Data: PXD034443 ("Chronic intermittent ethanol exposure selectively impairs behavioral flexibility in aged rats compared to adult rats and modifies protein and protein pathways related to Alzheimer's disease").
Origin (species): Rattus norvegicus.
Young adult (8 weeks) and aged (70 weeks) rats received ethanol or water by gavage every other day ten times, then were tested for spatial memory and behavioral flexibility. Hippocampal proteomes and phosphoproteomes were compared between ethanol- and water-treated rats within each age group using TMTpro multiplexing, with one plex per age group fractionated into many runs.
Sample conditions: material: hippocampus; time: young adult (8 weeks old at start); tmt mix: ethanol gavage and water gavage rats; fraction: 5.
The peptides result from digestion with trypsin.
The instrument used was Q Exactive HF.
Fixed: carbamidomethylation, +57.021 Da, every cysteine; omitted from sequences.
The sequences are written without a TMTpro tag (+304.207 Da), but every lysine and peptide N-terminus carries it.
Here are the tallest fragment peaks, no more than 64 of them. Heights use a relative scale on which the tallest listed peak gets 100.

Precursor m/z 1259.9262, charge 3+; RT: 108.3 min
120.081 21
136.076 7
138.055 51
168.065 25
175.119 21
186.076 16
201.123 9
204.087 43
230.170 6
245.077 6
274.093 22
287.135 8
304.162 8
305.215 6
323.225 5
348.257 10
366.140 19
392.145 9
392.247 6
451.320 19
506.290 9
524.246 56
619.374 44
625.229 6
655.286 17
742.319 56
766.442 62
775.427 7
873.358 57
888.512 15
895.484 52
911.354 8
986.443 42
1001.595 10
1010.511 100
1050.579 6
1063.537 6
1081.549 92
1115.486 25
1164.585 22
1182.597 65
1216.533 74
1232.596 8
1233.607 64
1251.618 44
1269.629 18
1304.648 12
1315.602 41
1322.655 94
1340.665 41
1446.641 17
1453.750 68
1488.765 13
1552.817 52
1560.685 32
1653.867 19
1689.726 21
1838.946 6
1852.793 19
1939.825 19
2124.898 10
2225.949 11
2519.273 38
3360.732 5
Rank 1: SNLFEDATSALVTGQSYENMVTEIMSMGYER
Match confidence: high
Chemical formula: C155[13C]7H254N38[15N]2O57S3
Calculated monoisotopic mass: 3776.7544 Da
Intensity explained: 77%
Bonds covered: 28 of 30
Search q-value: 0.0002
From protein: UV excision repair protein RAD23 homolog B (Rad23b, Q4KMA2)
Protein's organism: Rattus norvegicus
Annotated peaks: 120.08 [imm. F] | 136.08 [imm. Y] | 175.12 [y1] | 201.12 [internal VT] | 245.08 [internal ED] | 287.14 [y2-17] | 304.16 [y2] | 305.22 [whole tag] | 392.15 [internal FED] | 392.25 [b1] | 506.29 [b2] | 524.25 [y4] | 619.37 [b3] | 655.29 [y5] | 742.32 [y6] | 766.44 [b4] | 873.36 [y7] | 895.48 [b5] | 986.44 [y8] | 1010.51 [b6] | 1063.54 [b7-18] | 1081.55 [b7] | 1115.49 [y9] | 1164.59 [b8-18] | 1182.60 [b8] | 1216.53 [y10] | 1251.62 [b9-18] | 1269.63 [b9] | 1315.60 [y11] | 1322.66 [b10-18] | 1340.67 [b10] | 1446.64 [y12] | 1453.75 [b11] | 1552.82 [b12] | 1560.69 [y13] | 1653.87 [b13] | 1689.73 [y14] | 1838.95 [b15] | 1852.79 [y15] | 1939.83 [y16] | 2124.90 [y18] | 2225.95 [y19]